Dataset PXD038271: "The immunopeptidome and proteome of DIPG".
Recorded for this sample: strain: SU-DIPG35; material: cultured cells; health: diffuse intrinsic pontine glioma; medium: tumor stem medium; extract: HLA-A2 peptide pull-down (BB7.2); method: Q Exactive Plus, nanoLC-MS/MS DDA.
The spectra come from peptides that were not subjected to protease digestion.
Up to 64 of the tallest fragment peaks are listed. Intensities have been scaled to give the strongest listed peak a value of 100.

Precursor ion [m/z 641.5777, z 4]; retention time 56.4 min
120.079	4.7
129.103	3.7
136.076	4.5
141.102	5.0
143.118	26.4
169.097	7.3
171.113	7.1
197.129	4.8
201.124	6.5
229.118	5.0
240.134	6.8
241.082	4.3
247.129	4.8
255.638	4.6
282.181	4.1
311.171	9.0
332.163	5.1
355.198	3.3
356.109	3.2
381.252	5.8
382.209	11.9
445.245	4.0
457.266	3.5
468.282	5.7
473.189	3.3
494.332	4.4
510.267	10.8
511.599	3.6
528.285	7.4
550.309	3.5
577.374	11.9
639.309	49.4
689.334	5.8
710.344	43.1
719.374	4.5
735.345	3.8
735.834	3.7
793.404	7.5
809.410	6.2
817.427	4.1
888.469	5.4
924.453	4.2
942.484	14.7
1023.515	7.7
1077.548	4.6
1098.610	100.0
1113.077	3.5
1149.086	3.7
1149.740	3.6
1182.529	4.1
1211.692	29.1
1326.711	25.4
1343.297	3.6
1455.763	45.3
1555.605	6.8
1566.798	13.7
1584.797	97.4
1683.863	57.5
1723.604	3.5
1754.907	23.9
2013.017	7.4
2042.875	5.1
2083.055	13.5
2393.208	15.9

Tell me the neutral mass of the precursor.
2562.282 Da, obtained as 4 × (m/z − 1.00728).

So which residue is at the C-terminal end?
Phenylalanine (F)

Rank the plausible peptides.
AVPAAAAQEAVEEDIPIAKERTHF
Chance of being right: 0.99

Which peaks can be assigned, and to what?
immonium F = 120.079; PA-CO internal = 141.102; a2 = 143.118; PA internal = 169.097; b2 = 171.113; VP internal = 197.129; VE-CO internal = 201.124; VE internal = 229.118; PAA internal = 240.134; PIA internal = 282.181; PAAA internal = 311.171; PAAAA internal = 382.209; VEED internal = 473.189; PAAAAQ internal = 510.267; y5 = 689.334; y12-H2O(2+) = 719.374; b9 = 809.410; y6 = 817.427; y7 = 888.469; y16(2+) = 942.484; y19(2+) = 1077.548; y9 = 1098.610; y20(2+) = 1113.077; y10 = 1211.692; y11 = 1326.711; y12 = 1455.763; y13-H2O = 1566.798; y13 = 1584.797; y14 = 1683.863; y15 = 1754.907; y18 = 2083.055; y22 = 2393.208

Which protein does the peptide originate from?
Large ribosomal subunit protein bL12m (MRPL12, P52815), residues 107 to 130.

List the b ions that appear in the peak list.
b2 and b9.

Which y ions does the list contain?
y5, y6, y7, y9, y10, y11, y12, y13, y14, y15, y16, y18, y19, y20 and y22.